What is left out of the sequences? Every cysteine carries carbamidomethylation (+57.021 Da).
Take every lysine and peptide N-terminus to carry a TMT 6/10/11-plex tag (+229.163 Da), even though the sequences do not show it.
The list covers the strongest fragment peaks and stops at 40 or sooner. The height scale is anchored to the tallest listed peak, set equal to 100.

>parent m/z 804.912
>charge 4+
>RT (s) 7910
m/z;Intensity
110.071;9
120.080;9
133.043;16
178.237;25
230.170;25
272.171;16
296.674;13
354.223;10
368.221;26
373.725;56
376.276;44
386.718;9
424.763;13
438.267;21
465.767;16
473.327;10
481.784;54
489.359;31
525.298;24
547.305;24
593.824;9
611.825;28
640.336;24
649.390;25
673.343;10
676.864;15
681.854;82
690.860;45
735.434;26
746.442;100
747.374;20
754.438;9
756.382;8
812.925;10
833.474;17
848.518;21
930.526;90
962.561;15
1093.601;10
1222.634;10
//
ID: AHSPILNMEGTMIGTVTSGCPSPCLK - confident
Matched intensity: 87%
Bonds covered: 17 of 25
Protein: Aminomethyltransferase (AMT, A0ABI7ZV58)
Residues: 332-357
Precursor neutral mass: 3215.619 Da
Stretches of unproven order: A1-H2, P4-I5, G14-C20
Fragment annotation: {"376.28": "y1+", "489.36": "y2+", "649.39": "y3+", "746.44": "y4+", "373.73": "y4++", "833.47": "y5+", "930.53": "y6+", "465.77": "y6++", "438.27": "b2+", "525.30": "b3+", "735.43": "b5+", "368.22": "b5++", "848.52": "b6+", "424.76": "b6++", "962.56": "b7+", "481.78": "b7++", "1093.60": "b8+", "547.31": "b8++", "1222.63": "b9+", "611.83": "b9++", "640.34": "b10++", "690.86": "b11++", "756.38": "b12++", "812.93": "b13++", "681.85": "b11-H2O++", "747.37": "b12-H2O++", "110.07": "Imm-H", "133.04": "Imm-C(cam)", "230.17": "cleaved tag"}

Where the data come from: Sample: Felis catus. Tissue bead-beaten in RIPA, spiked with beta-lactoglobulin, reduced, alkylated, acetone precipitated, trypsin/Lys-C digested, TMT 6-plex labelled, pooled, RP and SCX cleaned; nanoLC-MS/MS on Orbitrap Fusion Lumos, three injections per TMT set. Experimental condition: material: kidney cortex. Proteolytic enzyme: trypsin. The instrument used was Orbitrap Fusion Lumos.